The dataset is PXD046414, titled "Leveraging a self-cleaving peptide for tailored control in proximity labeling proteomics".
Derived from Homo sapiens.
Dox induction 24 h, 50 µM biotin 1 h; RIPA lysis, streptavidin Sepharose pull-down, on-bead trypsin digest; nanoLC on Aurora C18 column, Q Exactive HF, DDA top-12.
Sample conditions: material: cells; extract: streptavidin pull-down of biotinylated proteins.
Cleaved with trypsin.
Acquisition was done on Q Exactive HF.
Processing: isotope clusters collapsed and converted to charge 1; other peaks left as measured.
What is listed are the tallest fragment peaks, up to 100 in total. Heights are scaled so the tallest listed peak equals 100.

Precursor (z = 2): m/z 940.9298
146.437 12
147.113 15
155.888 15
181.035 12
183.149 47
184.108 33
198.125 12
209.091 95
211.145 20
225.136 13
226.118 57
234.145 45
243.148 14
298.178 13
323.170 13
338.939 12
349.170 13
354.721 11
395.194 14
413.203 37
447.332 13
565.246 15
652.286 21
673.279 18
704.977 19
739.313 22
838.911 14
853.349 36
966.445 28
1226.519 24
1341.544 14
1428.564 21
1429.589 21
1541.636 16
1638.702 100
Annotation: y1 147.113, y2 234.145, y3 349.170, y5 565.246, y6 652.286, y7 739.313, y8 853.349, y9 966.445, y11 1226.519, y12 1341.544, y13 1428.564, y14 1541.636, y15 1638.702, b2 243.148, b2-H2O 225.136, b2-NH3 226.118, b3-NH3 323.170, internal PL-CO 183.149, internal PL 211.145, internal PLS 298.178, internal PLSD 413.203
Peptide: NKPLSDMELNSSSEDSK
P(correct): 99%
PTMs: none
Chemical formula: C75H125N21O33S
Matched intensity: 66%
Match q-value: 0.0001
From protein: Zinc finger protein 609 (ZNF609, O15014)